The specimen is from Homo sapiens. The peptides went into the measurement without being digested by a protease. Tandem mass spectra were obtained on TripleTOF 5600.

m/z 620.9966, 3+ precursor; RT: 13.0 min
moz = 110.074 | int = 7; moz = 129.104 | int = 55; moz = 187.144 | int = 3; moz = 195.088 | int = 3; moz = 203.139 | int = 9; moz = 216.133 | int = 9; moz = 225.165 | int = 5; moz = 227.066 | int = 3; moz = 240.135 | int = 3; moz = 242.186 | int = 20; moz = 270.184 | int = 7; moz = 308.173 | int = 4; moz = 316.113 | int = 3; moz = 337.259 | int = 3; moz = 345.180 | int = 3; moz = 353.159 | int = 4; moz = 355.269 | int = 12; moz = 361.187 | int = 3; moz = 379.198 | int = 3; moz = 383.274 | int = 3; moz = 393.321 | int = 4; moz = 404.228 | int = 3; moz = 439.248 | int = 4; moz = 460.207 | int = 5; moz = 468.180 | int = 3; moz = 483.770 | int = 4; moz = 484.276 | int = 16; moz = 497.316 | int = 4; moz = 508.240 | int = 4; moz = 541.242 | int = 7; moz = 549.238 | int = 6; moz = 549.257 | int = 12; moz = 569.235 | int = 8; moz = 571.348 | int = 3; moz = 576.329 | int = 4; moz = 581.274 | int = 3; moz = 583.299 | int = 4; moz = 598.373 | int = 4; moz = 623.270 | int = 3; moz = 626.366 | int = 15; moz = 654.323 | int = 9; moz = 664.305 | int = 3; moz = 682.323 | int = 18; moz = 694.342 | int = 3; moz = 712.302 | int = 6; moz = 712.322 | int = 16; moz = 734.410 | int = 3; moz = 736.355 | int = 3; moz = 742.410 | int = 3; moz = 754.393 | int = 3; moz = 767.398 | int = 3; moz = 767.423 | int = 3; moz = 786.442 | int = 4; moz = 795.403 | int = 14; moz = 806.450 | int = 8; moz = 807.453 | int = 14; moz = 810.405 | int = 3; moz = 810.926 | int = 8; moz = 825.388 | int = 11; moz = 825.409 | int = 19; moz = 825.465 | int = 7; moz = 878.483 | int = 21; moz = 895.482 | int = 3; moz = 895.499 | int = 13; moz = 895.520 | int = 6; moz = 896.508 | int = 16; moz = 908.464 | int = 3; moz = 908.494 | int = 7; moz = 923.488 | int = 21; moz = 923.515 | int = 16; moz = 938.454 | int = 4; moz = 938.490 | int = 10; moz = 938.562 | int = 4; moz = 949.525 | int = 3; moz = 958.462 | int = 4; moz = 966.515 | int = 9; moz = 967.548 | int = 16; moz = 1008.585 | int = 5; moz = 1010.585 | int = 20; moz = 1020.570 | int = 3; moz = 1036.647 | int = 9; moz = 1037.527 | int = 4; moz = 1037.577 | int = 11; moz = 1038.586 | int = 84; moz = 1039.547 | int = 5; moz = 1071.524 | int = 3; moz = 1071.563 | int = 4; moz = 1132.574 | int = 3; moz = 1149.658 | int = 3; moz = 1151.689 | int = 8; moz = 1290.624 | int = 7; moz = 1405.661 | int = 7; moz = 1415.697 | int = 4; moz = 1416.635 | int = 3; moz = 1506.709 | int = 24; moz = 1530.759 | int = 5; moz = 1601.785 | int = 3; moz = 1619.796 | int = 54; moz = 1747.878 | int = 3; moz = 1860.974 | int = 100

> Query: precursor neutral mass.
Computed: 1859.968 Da. Method: (m/z − 1.00728) × 3.

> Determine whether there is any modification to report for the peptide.
No, none to report.

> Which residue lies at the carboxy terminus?
A, that is, alanine.

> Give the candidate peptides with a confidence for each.
LKITDSAGHILYSKEDA
Match confidence: 0.99

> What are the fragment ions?
imm H at 110.074, b(2) at 242.186, internal-GHI at 308.173, y(3)-H2O at 316.113, b(3)-H2O at 337.259, internal-SKE at 345.180, internal-SAGH at 353.159, b(3) at 355.269, internal-YSK-H2O at 361.187, internal-YSK at 379.198, internal-SKED at 460.207, internal-YSKE at 508.240, y(5) at 549.257, b(5) at 571.348, y(16)+++ at 583.299, y(6) at 712.322, b(8) at 786.442, y(15)++ at 810.405, y(7) at 825.409, a(9) at 895.499, b(9) at 923.488, y(8) at 938.490, y(10) at 1132.574, b(11) at 1149.658, y(12) at 1290.624, y(13) at 1405.661, y(14) at 1506.709, y(15)-H2O at 1601.785, y(15) at 1619.796, y(16) at 1747.878, prec at 1860.974